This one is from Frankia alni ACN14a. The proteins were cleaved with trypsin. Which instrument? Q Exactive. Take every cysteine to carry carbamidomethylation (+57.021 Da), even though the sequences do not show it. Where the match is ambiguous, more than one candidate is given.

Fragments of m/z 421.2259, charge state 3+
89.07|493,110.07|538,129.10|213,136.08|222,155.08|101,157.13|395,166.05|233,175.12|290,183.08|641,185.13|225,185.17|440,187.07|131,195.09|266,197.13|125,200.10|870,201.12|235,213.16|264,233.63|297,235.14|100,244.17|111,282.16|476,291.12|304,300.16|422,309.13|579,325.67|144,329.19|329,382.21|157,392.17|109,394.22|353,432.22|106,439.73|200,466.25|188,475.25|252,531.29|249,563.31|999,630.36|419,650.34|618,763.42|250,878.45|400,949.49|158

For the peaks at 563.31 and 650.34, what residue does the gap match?
The residue mass of serine (S) is 87.03, which matches the gap of 87.03.

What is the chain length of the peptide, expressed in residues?
A total of 12 residues.

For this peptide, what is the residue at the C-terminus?
Arginine, written R.

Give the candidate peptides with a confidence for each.
AQLADLSPHGPR
How sure: 99%
Alternatives: none close

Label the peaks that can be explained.
563.31 = y(5) | 200.10 = b(2) | 183.08 = b(2)-NH3 | 650.34 = y(6) | 110.07 = immonium H | 282.16 = y(5) 2+ | 300.16 = internal LAD | 878.45 = y(8) | 157.13 = internal LA-CO | 329.19 = y(3) | 233.63 = y(4) 2+ | 175.12 = y(1) | 195.09 = internal HG | 475.25 = y(9) 2+ | 763.42 = y(7) | 201.12 = internal LS | 185.13 = internal LA | 439.73 = y(8) 2+ | 466.25 = y(4) | 949.49 = y(9) | 382.21 = y(7) 2+ | 325.67 = y(6) 2+ | 187.07 = internal AD | 155.08 = internal GP

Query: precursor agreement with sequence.
The calculated m/z comes out at 421.2264, for an error of -1.3 ppm.

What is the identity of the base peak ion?
The annotation at m/z 563.31 is y(5), which stands for the last 5 residues (PHGPR), charge 1+.

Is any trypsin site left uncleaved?
None.

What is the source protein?
Urease accessory protein UreG (ureG, Q0RM12), residues 198 to 209.